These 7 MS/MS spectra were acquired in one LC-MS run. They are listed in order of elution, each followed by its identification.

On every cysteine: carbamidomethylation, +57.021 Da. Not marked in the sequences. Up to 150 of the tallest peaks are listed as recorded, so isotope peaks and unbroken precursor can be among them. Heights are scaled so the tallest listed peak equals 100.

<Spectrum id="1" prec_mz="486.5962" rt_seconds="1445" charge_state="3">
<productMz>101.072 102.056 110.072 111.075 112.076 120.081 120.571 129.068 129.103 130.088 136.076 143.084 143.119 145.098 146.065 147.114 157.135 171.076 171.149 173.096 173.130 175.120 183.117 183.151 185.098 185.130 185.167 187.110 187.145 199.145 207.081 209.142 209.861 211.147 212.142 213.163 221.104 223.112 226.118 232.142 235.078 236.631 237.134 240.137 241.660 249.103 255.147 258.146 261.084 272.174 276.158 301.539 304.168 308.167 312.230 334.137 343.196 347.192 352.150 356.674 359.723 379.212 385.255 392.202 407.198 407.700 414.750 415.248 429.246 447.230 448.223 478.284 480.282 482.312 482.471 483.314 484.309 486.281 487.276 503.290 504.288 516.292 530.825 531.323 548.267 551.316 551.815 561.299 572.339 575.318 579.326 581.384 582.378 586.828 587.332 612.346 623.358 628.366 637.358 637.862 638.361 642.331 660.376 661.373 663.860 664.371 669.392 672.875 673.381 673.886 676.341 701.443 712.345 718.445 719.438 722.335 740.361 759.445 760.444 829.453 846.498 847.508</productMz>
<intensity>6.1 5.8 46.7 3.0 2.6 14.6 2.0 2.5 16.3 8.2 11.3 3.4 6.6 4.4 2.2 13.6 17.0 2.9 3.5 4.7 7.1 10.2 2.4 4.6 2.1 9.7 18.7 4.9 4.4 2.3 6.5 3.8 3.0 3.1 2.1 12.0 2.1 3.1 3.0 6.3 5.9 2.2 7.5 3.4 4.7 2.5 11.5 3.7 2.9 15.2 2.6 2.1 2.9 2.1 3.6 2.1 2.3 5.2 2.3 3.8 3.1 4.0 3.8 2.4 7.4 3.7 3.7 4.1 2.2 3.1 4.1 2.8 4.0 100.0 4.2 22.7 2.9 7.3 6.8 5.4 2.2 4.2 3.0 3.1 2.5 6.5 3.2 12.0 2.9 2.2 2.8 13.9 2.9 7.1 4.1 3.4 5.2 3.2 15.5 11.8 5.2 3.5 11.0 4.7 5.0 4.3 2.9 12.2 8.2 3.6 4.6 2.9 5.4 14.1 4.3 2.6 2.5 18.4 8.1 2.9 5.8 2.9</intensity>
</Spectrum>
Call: M[+15.9949]SYTLQHVPIPR [99%]
Precursor mass error: +11.7 ppm | Cleavages seen: 9 of 11 | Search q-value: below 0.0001 | Stretches of unproven order: M1-S2, T4-L5
Matched peaks: 175.12 y1, 272.17 y2, 385.26 y3, 482.31 y4, 241.66 y4^2+, 581.38 y5, 718.45 y6, 359.72 y6^2+, 846.50 y7, 530.83 y9^2+, 612.35 y10^2+, 235.08 b2, 642.33 b11^2+, 255.15 y2-NH3, 829.45 y7-NH3, 415.25 y7-NH3^2+, 171.08 b2-CH4SO, 722.34 b6-H2O, 207.08 a2, 352.15 internal SYT, 379.21 internal LQH, 478.28 internal LQHV, 101.07 imm Q, 110.07 imm H, 136.08 imm Y, 111.08 imm H 13C, 483.31 y4 13C, 531.32 y9^2+ 13C, 847.51 y7 13C
Probable second peptide in the scan: VIVVITDGR, 2+, precursor 486.30. Ions: 213.16 b2, 232.14 y2, 312.23 b3, 561.30 y5, 660.38 y6, 759.45 y7

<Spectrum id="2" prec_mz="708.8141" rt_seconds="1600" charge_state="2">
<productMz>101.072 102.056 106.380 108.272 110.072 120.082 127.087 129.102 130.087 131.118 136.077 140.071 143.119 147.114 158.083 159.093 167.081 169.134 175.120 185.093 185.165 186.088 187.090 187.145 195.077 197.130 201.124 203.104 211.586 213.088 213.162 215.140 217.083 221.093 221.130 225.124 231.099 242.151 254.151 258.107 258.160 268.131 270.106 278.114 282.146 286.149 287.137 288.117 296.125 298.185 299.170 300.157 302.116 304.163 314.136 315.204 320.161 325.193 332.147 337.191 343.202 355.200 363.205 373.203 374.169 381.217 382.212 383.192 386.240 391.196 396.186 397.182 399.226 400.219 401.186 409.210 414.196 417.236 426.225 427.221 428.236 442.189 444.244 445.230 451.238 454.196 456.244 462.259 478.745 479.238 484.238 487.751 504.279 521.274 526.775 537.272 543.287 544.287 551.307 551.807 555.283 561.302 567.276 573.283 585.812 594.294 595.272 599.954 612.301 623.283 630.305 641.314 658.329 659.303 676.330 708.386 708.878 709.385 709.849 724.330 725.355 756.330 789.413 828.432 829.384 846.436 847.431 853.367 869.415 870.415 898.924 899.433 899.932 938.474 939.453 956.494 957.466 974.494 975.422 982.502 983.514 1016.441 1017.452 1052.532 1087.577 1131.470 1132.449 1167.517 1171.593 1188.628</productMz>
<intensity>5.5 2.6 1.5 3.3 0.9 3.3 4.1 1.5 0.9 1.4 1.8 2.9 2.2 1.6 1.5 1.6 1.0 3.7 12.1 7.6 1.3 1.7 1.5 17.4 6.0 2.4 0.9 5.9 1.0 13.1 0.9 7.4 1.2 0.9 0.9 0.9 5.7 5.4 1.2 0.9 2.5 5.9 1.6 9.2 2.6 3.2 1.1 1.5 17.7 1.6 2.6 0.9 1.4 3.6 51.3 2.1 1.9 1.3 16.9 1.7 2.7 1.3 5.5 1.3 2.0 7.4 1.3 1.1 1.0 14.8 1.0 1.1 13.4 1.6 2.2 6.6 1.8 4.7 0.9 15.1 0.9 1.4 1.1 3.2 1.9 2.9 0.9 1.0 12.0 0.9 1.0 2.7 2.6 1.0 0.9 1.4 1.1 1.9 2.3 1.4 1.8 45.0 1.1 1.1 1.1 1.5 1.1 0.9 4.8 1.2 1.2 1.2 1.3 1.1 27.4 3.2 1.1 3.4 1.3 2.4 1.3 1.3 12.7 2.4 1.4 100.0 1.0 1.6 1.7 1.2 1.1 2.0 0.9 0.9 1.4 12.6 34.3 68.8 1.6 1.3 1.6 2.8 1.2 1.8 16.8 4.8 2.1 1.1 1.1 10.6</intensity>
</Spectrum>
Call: VWDYETGDFER [90%]
Precursor mass error: +10.1 ppm | Cleavages seen: 8 of 10 | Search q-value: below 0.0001 | Stretches of unproven order: V1-W2, G7-D8
Matched peaks: 175.12 y1, 304.16 y2, 451.24 y3, 623.28 y5, 724.33 y6, 853.37 y7, 1016.44 y8, 1131.47 y9, 286.15 b2, 401.19 b3, 287.14 y2-NH3, 258.16 a2, 102.06 imm E, 120.08 imm F, 136.08 imm Y, 159.09 imm W, 1017.45 y8 13C
Probable second peptide in the scan: YGVIILDEAHER, 2+, precursor 707.88. Ions: 221.09 b2, 320.16 b3, 756.33 y6, 869.42 y7, 982.50 y8

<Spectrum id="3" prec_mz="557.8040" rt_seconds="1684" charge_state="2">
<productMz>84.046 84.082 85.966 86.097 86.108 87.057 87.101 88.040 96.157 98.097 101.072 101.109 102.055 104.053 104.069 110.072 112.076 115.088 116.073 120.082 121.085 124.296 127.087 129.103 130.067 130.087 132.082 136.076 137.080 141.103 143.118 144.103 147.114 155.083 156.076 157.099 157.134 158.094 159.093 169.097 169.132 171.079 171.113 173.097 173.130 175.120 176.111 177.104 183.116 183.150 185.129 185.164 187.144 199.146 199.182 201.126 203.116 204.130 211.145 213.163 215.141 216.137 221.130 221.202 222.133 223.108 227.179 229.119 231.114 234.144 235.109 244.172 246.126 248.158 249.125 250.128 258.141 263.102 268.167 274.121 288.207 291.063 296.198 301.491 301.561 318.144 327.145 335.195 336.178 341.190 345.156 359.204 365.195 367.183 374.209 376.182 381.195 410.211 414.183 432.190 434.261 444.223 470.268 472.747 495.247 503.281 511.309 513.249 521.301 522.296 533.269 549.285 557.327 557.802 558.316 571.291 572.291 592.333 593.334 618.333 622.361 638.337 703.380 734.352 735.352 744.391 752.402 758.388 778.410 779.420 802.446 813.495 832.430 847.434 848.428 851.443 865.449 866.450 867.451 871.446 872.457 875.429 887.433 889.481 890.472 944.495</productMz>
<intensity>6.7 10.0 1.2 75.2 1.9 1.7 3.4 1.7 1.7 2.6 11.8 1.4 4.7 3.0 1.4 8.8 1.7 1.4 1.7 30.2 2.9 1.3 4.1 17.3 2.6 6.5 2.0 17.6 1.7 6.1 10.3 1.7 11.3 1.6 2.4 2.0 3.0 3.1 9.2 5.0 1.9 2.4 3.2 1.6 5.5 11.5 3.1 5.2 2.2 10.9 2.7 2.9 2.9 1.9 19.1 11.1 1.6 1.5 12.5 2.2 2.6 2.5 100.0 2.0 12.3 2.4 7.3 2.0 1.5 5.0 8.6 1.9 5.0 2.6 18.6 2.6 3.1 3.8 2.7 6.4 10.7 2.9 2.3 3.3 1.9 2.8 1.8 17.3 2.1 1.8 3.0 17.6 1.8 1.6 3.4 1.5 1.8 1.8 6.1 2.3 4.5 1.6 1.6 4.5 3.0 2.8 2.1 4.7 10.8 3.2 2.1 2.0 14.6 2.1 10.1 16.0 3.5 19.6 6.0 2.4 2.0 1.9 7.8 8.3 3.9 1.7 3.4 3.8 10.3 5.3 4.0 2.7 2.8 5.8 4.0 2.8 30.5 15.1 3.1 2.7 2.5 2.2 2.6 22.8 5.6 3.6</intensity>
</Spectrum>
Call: GLPLYPDPSR [99%]
Precursor mass error: +10.4 ppm | Cleavages seen: 6 of 9 | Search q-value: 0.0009 | Stretches of unproven order: G1-L2, P6-D7, P8-S9
Matched peaks: 175.12 y1, 359.20 y3, 571.29 y5, 734.35 y6, 847.43 y7, 944.50 y8, 472.75 y8^2+, 171.11 b2, 268.17 b3, 158.09 y1-NH3, 341.19 y3-H2O, 143.12 a2, 549.29 p-NH3^2+, 557.80 p^2+, 374.21 internal PLY, 86.10 imm L/I, 88.04 imm D, 136.08 imm Y, 87.10 imm L/I 13C, 137.08 imm Y 13C, 572.29 y5 13C, 735.35 y6 13C
Probable second peptide in the scan: TFSWASVTSK, 2+, precursor 557.29. Ions: 147.11 y1, 234.14 y2, 249.13 b2, 335.20 y3, 434.26 y4, 592.33 y6, 778.41 y7, 865.45 y8

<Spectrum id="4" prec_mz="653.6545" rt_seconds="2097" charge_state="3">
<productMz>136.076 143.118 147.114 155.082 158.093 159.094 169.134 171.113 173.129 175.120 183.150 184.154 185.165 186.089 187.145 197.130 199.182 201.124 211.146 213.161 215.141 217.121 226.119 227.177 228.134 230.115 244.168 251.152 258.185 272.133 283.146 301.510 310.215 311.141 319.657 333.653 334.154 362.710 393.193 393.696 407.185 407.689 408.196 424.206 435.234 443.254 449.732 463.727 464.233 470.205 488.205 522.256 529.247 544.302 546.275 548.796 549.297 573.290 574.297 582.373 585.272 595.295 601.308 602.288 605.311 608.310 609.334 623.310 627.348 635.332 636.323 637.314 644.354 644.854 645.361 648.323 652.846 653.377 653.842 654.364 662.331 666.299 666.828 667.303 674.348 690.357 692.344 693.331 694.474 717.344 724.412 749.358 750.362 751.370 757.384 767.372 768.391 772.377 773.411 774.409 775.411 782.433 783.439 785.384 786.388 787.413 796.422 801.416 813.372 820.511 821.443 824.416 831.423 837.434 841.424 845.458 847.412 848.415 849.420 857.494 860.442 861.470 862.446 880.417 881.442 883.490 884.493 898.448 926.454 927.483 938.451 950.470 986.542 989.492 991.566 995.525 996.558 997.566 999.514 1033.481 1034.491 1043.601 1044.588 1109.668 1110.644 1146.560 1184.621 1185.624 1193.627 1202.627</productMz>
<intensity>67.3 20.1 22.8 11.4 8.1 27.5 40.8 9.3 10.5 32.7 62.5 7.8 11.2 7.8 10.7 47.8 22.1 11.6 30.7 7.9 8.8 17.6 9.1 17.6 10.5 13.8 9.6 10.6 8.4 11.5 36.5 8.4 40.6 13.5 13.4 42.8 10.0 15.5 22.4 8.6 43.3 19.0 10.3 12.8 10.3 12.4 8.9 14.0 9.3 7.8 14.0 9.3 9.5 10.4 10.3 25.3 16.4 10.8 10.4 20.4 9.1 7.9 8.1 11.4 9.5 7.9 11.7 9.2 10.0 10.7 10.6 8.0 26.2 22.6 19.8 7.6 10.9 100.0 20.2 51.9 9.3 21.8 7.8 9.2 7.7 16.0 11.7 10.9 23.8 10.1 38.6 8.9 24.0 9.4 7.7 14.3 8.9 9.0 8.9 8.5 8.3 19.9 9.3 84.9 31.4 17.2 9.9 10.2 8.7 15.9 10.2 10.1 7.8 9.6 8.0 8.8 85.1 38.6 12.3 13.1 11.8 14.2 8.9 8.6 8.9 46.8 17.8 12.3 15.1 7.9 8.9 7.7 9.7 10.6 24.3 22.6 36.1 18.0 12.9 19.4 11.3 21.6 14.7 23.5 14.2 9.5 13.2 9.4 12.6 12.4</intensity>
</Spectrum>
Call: RDEAGHFLWPGFGENAR [99%]
Precursor mass error: +11.9 ppm | Cleavages seen: 10 of 16 | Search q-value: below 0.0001 | Stretches of unproven order: R1-D2, E3-G5, G13-A16
Matched peaks: 175.12 y1, 546.28 y5, 693.33 y6, 750.36 y7, 847.41 y8, 424.21 y8^2+, 1033.48 y9, 1146.56 y10, 272.13 b2, 529.25 b5, 666.30 b6, 333.65 b6^2+, 813.37 b7, 407.19 b7^2+, 926.45 b8, 463.73 b8^2+, 158.09 y1-NH3, 159.09 imm W, 334.15 b6^2+ 13C, 407.69 b7^2+ 13C, 464.23 b8^2+ 13C, 667.30 b6 13C, 751.37 y7 13C, 848.42 y8 13C, 849.42 y8 13C2, 1034.49 y9 13C

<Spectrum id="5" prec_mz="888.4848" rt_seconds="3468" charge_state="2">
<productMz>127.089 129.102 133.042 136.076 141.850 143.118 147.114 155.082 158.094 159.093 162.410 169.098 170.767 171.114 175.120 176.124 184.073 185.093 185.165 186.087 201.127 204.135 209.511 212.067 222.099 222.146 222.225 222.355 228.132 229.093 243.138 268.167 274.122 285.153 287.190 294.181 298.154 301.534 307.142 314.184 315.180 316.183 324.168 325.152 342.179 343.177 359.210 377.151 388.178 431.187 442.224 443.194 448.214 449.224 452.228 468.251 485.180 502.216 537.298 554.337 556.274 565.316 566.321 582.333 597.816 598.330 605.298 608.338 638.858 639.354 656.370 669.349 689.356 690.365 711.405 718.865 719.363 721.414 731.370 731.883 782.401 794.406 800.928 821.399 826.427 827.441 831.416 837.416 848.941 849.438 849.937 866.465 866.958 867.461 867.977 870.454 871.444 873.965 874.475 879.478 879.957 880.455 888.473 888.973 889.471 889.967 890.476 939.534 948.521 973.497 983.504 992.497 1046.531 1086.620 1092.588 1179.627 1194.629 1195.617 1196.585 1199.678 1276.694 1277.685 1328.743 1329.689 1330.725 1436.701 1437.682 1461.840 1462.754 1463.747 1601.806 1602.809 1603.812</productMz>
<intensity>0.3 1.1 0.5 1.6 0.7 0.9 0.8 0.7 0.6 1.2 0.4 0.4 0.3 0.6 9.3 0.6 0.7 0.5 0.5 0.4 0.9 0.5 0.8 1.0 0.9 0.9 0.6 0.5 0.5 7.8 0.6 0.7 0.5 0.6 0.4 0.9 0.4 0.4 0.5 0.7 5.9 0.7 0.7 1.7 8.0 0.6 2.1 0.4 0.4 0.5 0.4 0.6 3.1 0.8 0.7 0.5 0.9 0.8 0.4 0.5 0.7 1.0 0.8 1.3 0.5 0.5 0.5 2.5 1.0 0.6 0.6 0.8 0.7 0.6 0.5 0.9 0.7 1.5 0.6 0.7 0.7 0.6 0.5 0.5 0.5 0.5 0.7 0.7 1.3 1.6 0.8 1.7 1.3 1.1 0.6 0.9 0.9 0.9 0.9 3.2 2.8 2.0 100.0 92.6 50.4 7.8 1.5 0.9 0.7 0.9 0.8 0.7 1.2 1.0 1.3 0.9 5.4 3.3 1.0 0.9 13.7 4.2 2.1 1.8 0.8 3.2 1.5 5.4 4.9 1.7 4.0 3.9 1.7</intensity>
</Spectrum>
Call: GTRPGIPFLFLEASDR [90%]
Precursor mass error: +10.4 ppm | Cleavages seen: 7 of 15 | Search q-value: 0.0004 | Stretches of unproven order: G1-R3, P4-I6, P7-L9, A13-D15
Matched peaks: 175.12 y1, 448.21 y4, 837.42 y7, 1194.63 y10, 597.82 y10^2+, 315.18 b3, 582.33 b6, 939.53 b9, 1086.62 b10, 1199.68 b11, 1328.74 b12, 1601.81 b15, 158.09 y1-NH3, 431.19 y4-NH3, 800.93 y14-NH3^2+, 298.15 b3-NH3, 452.23 b5-NH3, 565.32 b6-NH3, 656.37 b12-NH3^2+, 287.19 a3, 879.48 p-H2O^2+, 879.96 p-NH3^2+, 268.17 internal PGI, 176.12 y1 13C, 316.18 b3 13C, 880.46 p-NH3^2+ 13C, 1602.81 b15 13C, 1603.81 b15 13C2

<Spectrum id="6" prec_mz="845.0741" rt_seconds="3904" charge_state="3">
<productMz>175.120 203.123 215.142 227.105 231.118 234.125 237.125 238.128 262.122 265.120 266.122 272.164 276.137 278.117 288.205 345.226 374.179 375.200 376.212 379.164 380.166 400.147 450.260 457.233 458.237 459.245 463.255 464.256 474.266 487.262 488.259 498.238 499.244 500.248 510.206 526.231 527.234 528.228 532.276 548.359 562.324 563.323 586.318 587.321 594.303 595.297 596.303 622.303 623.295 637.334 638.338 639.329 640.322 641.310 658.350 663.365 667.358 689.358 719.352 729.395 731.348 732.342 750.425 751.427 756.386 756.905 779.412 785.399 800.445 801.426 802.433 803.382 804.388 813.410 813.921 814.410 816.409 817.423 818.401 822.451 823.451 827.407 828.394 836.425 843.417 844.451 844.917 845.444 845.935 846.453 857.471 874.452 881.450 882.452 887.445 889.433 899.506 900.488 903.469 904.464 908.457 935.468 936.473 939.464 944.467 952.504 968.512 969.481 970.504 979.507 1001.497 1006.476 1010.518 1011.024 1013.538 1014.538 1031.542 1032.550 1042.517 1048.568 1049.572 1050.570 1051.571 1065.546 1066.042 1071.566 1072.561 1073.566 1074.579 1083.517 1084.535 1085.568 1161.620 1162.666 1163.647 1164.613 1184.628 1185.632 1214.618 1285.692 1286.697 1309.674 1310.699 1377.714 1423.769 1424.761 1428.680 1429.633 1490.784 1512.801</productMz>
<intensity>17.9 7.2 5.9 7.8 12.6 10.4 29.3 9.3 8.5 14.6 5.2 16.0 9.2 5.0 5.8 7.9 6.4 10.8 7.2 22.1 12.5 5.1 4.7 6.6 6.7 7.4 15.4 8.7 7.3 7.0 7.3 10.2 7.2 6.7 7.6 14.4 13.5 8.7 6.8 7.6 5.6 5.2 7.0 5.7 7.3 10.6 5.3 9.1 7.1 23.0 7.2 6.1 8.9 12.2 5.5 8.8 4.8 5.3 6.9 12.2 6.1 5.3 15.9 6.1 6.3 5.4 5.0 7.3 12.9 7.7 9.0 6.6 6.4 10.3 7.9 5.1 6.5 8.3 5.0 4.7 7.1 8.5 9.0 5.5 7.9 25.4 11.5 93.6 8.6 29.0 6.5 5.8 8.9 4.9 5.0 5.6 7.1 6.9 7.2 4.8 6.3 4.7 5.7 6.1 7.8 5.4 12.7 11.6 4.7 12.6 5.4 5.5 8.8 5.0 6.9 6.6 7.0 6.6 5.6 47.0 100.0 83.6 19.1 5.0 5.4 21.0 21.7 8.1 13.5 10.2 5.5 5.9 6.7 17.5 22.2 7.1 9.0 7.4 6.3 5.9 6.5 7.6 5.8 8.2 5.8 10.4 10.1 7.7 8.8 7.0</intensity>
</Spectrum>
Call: MVIWGANAYVTDEDSMIYEGIR [90%]
Precursor mass error: +13.4 ppm | Cleavages seen: 12 of 21 | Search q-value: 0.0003 | Stretches of unproven order: M1-V2, I3-A6, N7-A8, V10-E13, D14-S15
Matched peaks: 175.12 y1, 288.21 y2, 345.23 y3, 474.27 y4, 637.33 y5, 750.43 y6, 881.45 y7, 1083.52 y9, 231.12 b2, 658.35 b6, 843.42 b8, 1006.48 b9, 457.23 y4-NH3, 640.32 b6-H2O, 203.12 a2, 638.34 y5 13C, 751.43 y6 13C, 882.45 y7 13C
Probable second peptide in the scan: TYNFLPEFLVSTQK, 2+, precursor 843.95. Ions: 265.12 b2, 379.16 b3, 463.26 y4, 526.23 b4, 562.32 y5, 1048.57 y9

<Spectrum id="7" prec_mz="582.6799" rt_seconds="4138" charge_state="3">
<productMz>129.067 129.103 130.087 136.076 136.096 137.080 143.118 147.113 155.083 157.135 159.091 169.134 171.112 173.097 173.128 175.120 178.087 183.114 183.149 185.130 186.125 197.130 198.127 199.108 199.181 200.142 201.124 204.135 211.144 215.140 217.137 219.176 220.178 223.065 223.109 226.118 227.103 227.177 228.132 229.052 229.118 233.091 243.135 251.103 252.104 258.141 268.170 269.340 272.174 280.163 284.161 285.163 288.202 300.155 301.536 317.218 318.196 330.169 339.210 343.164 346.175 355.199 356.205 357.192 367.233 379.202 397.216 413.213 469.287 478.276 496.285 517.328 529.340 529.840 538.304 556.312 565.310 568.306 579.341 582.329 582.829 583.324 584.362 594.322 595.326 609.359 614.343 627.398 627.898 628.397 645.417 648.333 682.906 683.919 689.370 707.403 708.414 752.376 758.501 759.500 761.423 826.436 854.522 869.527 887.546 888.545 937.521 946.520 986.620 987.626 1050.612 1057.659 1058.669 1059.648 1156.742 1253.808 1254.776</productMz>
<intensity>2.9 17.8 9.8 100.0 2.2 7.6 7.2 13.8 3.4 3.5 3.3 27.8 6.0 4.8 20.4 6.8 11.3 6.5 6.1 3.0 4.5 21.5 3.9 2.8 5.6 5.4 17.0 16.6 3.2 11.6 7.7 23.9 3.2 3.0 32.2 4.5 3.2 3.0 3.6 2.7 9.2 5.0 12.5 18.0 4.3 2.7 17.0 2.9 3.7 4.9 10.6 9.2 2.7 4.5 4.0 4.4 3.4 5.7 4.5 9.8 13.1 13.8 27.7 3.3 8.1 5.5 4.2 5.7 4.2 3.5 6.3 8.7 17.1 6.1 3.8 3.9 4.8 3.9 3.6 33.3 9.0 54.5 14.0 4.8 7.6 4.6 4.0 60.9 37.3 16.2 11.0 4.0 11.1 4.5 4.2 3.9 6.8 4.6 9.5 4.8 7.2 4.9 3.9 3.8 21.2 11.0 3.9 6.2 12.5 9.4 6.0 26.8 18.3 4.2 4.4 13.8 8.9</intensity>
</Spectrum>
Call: YSLEPVAVELKSLLGK [99%]
Precursor mass error: +11.7 ppm | Cleavages seen: 12 of 15 | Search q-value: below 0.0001 | Stretches of unproven order: Y1-S2, L3-E4, S12-L13
Matched peaks: 147.11 y1, 204.14 y2, 317.22 y3, 517.33 y5, 645.42 y6, 758.50 y7, 887.55 y8, 986.62 y9, 1057.66 y10, 529.34 y10^2+, 1156.74 y11, 1253.81 y12, 627.40 y12^2+, 251.10 b2, 129.10 y1-H2O, 130.09 y1-NH3, 186.13 y2-H2O, 682.91 y13-H2O^2+, 233.09 b2-H2O, 346.18 b3-H2O, 223.11 a2, 143.12 internal VA-CO, 169.13 internal PV-CO, 171.11 internal VA, 173.13 internal SL-CO, 183.11 internal SL-H2O, 197.13 internal PV, 199.11 internal EP-CO, 199.18 internal LL-CO, 201.12 internal SL, 215.14 internal LE-CO, 227.10 internal EP, 227.18 internal LL, 229.12 internal VE, 243.14 internal LE, 300.16 internal AVE, 330.17 internal SLE, 367.23 internal PVAV, 609.36 internal PVAVEL, 136.08 imm Y, 137.08 imm Y 13C, 252.10 b2 13C, 529.84 y10^2+ 13C, 627.90 y12^2+ 13C, 628.40 y12^2+ 13C2, 759.50 y7 13C, 888.55 y8 13C, 987.63 y9 13C, 1058.67 y10 13C

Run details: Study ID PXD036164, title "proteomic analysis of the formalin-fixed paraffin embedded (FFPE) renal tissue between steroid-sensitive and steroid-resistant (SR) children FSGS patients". Taxonomy: Homo sapiens. Pediatric focal segmental glomerulosclerosis patients were compared by steroid response to find proteins and pathways linked to steroid resistance. Formalin-fixed paraffin-embedded renal biopsies from steroid-sensitive and steroid-resistant patients were profiled by label-free LC-MS/MS proteomics. Experimental condition: material: kidney biopsy, formalin-fixed paraffin-embedded; clinical group: focal segmental glomerulosclerosis (children). Peptides were generated by digestion with trypsin. Acquired on Q Exactive HF with HCD.